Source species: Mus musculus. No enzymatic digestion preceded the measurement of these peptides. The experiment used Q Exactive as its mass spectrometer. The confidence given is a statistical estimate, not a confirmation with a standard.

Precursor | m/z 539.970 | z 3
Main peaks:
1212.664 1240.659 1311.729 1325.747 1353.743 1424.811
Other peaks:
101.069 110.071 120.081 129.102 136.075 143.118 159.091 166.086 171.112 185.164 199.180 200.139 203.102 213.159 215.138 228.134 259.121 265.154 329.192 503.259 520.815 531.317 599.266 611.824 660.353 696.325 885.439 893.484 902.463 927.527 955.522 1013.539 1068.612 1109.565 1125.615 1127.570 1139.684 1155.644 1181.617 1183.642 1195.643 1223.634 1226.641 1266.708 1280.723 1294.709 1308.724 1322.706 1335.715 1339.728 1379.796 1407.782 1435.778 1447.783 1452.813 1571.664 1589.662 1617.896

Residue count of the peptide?
14 residues long.

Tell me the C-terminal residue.
F, phenylalanine.

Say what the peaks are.
120.081 → imm. F
143.118 → a2
166.086 → y1
171.112 → b2
265.154 → y2
611.824 → b11-H2O(2+)
885.439 → b8
1013.539 → b9
1109.565 → b10-H2O
1127.570 → b10
1212.664 → a11
1223.634 → b11-NH3
1240.659 → b11
1325.747 → a12
1353.743 → b12
1424.811 → a13
1435.778 → b13-NH3
1447.783 → y12
1452.813 → b13
1617.896 → prec

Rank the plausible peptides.
1) GLDKREGEKNILVF (confidence 0.99)

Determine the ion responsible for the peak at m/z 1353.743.
Peak m/z 1353.743 -> b12: the first 12 residues (GLDKREGEKNIL), charge 1+.